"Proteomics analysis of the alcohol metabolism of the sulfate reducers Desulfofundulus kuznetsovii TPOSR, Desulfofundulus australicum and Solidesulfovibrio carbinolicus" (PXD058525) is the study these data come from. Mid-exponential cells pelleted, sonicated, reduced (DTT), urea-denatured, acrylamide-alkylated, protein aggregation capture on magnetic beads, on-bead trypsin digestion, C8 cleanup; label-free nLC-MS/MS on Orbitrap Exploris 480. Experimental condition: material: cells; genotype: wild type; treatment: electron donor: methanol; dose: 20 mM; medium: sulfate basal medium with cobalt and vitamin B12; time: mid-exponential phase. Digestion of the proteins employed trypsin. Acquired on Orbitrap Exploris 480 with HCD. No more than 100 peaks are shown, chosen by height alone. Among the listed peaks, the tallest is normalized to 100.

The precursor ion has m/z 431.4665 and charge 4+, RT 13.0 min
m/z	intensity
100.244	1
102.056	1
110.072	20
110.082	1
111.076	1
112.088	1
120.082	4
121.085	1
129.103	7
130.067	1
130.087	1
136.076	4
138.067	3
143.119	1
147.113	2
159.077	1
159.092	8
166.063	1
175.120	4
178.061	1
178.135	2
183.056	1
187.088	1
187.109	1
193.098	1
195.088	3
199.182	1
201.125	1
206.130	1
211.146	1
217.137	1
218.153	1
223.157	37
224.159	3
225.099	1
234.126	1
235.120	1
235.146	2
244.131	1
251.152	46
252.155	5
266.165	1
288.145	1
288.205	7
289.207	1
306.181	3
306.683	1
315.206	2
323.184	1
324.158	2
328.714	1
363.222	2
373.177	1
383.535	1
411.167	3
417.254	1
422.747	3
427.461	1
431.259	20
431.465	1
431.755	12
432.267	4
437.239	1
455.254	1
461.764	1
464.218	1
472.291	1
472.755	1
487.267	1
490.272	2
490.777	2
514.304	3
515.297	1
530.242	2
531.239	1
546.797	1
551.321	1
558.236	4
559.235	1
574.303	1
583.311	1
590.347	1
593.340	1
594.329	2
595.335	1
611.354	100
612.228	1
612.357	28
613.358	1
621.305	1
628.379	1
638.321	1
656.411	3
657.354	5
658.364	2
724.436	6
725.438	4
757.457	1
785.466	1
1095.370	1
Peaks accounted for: 102.056 = imm(E), 110.072 = imm(H), 111.076 = imm(H) M+1, 120.082 = imm(F), 121.085 = imm(F) M+1, 129.103 = y(1)-H2O+, 130.087 = y(1)-NH3+, 147.113 = y(1)+, 159.092 = imm(W), 201.125 = y(2)-NH3+, 218.153 = y(2)+, 225.099 = b(2)+, 315.206 = y(3)+, 411.167 = b(4)+, 431.465 = parent++++, 461.764 = y(9)++, 490.272 = y(10)++, 490.777 = y(10)++ M+1, 530.242 = a(5)+, 558.236 = b(5)+, 559.235 = b(5)+ M+1, 574.303 = y(11)-H2O++, 583.311 = y(11)++, 657.354 = y(7)+, 785.466 = y(8)+
Proposed sequence: HSEGFWGHKPGSTPAK
Probability correct: 99%
Modified residues: none; Mass error: +5.5 ppm